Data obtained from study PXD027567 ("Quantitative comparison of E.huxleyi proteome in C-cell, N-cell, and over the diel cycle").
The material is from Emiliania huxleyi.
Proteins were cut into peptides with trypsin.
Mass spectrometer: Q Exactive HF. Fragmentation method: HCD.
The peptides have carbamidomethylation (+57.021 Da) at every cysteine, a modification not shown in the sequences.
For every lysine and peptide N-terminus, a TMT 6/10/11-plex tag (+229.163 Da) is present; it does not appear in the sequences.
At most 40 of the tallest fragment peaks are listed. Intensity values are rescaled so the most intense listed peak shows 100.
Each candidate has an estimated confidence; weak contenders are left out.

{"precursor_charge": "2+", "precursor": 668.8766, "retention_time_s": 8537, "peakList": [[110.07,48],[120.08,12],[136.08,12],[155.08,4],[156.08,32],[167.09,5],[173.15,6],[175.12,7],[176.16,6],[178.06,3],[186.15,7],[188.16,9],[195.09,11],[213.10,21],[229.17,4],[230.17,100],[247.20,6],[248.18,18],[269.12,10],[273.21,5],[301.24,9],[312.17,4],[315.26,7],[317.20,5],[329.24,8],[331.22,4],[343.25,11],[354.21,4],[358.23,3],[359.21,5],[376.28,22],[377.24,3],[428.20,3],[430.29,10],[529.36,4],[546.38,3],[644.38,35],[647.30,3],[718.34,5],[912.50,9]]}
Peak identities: y1 at 156.08, y2 at 213.10, y3 at 312.17, b1 at 343.25, b2 at 430.29, b3 at 529.36, b4 at 644.38, b7 at 912.50, y2-18 at 195.09, a1 at 315.26, int PGN at 269.12, immonium H at 110.07, tag ion at 230.17
Ranked matches:
* LSVDPGNIVGH (99%)
Theoretical neutral mass: 1335.7350 Da
Mass error: +2.8 ppm
Intensity explained: 63%
Backbone bonds with an ion: 8 of 10
Species: Emiliania huxleyi
Order not fixed by the main ion series: P5-N7